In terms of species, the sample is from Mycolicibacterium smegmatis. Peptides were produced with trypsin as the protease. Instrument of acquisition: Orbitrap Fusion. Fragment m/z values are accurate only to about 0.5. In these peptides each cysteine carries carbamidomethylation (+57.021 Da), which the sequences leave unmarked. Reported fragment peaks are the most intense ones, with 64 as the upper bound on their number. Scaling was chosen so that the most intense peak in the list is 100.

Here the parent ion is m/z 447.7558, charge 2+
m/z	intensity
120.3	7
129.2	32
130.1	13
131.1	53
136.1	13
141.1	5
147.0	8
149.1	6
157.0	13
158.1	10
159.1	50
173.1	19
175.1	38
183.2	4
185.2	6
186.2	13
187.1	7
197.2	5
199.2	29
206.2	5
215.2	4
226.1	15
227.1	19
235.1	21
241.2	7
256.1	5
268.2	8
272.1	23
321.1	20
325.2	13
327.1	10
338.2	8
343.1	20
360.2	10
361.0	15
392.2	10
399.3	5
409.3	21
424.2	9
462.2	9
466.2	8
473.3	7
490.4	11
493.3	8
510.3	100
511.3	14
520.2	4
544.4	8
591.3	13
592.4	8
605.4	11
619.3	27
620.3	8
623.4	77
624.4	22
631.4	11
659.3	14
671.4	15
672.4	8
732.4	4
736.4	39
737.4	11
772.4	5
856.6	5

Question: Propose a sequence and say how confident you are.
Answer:
1. SALLTAYR [0.99]

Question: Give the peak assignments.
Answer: 131.1 (a2), 136.1 (imm Y), 141.1 (b2-H2O), 157.0 (y1-H2O), 159.1 (b2), 175.1 (y1), 272.1 (b3), 321.1 (y2-NH3), 338.2 (y2), 392.2 (y3-NH3), 409.3 (y3), 493.3 (y4-NH3), 510.3 (y4), 511.3 (y4 M+1), 605.4 (y5-H2O), 623.4 (y5), 624.4 (y5 M+1), 736.4 (y6), 737.4 (y6 M+1)

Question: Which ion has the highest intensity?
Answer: At m/z 510.3: y4, corresponding to the last 4 residues (TAYR), charge 1+.

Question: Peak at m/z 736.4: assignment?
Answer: The signal at m/z 736.4 is annotated y6: the last 6 residues (LLTAYR), charge 1+.

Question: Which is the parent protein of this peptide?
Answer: Transcription termination/antitermination protein NusA (nusA, I7G703), residues 28 to 35.

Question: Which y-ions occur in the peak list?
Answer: y1, y2, y3, y4, y5 and y6.